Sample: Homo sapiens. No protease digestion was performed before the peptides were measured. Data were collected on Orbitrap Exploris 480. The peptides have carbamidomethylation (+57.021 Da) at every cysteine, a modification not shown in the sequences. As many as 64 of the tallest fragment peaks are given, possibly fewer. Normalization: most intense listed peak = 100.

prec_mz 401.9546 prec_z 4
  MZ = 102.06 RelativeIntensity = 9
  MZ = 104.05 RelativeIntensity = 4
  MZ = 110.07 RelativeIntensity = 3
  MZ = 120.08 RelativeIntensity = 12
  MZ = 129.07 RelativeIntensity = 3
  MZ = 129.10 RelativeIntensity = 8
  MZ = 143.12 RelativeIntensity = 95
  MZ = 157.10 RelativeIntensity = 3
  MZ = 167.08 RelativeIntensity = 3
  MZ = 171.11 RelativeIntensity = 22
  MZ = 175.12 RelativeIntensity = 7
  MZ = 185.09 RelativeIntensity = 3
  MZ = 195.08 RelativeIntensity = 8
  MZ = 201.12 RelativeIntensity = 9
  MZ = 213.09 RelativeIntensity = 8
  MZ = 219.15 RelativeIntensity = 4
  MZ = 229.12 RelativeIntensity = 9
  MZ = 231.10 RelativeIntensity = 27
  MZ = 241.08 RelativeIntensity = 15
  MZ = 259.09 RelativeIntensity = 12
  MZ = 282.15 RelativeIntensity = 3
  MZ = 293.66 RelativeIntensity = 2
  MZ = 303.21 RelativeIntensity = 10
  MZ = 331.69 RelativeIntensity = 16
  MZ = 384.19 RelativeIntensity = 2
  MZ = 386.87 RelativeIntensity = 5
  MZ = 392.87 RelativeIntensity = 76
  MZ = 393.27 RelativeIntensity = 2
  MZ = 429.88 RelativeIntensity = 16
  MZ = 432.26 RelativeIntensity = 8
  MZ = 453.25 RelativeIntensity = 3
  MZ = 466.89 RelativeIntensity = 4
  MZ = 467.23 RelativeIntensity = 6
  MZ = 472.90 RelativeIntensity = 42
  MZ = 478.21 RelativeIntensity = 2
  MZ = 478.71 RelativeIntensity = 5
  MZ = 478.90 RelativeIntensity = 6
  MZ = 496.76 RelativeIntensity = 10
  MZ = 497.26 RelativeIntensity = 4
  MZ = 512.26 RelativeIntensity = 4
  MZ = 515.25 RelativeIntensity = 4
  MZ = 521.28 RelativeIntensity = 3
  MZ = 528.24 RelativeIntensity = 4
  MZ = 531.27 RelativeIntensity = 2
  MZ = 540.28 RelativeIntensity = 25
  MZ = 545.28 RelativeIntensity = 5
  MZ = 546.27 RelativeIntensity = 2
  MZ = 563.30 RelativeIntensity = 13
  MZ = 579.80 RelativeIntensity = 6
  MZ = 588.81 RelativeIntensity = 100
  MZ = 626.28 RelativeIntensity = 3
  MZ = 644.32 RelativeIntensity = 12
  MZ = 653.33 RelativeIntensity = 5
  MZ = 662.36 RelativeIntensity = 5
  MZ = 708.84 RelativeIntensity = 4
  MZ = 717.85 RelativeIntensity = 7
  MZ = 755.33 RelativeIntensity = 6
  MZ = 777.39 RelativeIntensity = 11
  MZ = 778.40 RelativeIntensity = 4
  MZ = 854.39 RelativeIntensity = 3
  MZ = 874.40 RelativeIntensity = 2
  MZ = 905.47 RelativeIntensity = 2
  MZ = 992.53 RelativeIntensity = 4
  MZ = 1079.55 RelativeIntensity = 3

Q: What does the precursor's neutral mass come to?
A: Evaluating 4 × (m/z − 1.00728) gives 1603.789 Da.

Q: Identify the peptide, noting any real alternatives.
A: AVEEPSSKDVMEKR, 99%

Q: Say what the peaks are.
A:
175.12 y1
303.21 y2
432.26 y3
563.30 y4
282.15 y4++
662.36 y5
331.69 y5++
777.39 y6
453.25 y7++
992.53 y8
496.76 y8++
1079.55 y9
540.28 y9++
588.81 y10++
392.87 y10+++
653.33 y11++
717.85 y12++
478.90 y12+++
384.19 y13++++
171.11 b2
546.27 y4-NH3
531.27 y9-H2O++
579.80 y10-H2O++
644.32 y11-H2O++
708.84 y12-H2O++
143.12 a2
157.10 int. PS-CO
167.08 int. PS-H2O
185.09 int. PS
201.12 int. VE-CO
229.12 int. VE
231.10 int. EE-CO
241.08 int. EE-H2O
259.09 int. EE
515.25 int. PSSKD
102.06 immonium E
104.05 immonium M